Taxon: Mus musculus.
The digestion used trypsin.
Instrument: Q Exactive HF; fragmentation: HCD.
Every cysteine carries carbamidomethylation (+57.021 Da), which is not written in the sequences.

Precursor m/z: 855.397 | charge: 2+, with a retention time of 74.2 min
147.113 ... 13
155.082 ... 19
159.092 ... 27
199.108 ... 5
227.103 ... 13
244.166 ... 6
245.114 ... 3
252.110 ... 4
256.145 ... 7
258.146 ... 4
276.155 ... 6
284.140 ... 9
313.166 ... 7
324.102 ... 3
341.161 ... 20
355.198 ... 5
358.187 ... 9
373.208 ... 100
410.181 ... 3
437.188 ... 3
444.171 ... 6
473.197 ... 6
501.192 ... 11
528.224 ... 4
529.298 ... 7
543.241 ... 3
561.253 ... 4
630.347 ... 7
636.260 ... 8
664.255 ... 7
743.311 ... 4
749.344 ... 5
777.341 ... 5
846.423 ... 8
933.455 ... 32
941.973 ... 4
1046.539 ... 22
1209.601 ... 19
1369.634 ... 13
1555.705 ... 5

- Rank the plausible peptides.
  GPWCYISSETGVPEK - high

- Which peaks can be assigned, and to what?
  147.11 (y1), 276.16 (y2), 373.21 (y3), 529.30 (y5), 630.35 (y6), 846.42 (y8), 933.46 (y9), 1046.54 (y10), 1209.60 (y11), 1369.63 (y12), 1555.71 (y13), 155.08 (b2), 341.16 (b3), 501.19 (b4), 664.26 (b5), 777.34 (b6), 258.15 (y2-H2O), 355.20 (y3-H2O), 313.17 (a3), 473.20 (a4), 636.26 (a5), 749.34 (a6), 199.11 (int(PE-CO)), 227.10 (int(PE)), 256.15 (int(PW-CO)), 284.14 (int(PW)), 324.10 (int(CY)), 437.19 (int(CYI)), 444.17 (int(PWC)), 159.09 (imm. W)

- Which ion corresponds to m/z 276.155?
  Peak m/z 276.155 -> y2: the last 2 residues (EK), charge 1+.

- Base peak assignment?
  m/z 373.208 is due to y3, that is, the last 3 residues (PEK), charge 1+.

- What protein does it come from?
  Phosphoinositide-3-kinase-interacting protein 1 (Pik3ip1, Q7TMJ8), residues 79 to 93.

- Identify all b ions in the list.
  b2, b3, b4, b5 and b6.